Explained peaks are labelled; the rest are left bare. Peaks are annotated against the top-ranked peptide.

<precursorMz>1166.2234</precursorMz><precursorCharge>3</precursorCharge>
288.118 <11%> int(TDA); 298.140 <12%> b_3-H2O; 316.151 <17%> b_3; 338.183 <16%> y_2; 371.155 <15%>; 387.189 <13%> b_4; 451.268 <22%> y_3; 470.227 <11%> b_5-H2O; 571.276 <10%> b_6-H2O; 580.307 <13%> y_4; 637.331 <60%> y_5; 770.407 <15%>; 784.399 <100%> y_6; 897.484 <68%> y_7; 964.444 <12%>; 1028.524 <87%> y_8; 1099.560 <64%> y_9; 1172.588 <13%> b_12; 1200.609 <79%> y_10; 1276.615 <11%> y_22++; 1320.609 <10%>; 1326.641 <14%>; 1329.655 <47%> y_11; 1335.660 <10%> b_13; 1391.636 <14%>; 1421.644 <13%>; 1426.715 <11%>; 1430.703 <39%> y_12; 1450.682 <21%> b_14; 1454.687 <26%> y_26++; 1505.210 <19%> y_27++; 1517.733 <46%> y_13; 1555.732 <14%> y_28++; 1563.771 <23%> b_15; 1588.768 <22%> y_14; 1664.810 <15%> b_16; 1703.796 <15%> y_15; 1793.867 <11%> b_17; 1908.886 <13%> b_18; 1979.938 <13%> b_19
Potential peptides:
#1 VTDATTGAEVARYDLTEDASTETAMIFGELYR (99%)
PTMs: none; Formula: C150H234N38O56S; Backbone bonds with an ion: 24 of 31; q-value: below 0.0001; From protein: Tellurium resistance protein (FRAAL5064, Q0RFN7); Position in protein: 135-166; Order not shown by the fragments: V1-D3, G7-V10, A11-R12, Y31-R32

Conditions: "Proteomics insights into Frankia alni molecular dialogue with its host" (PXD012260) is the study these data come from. Biological source: Frankia alni ACN14a. Conditions of this sample: strain: ACN14a. Proteolytic enzyme: trypsin. The mass spectrometer was Q Exactive.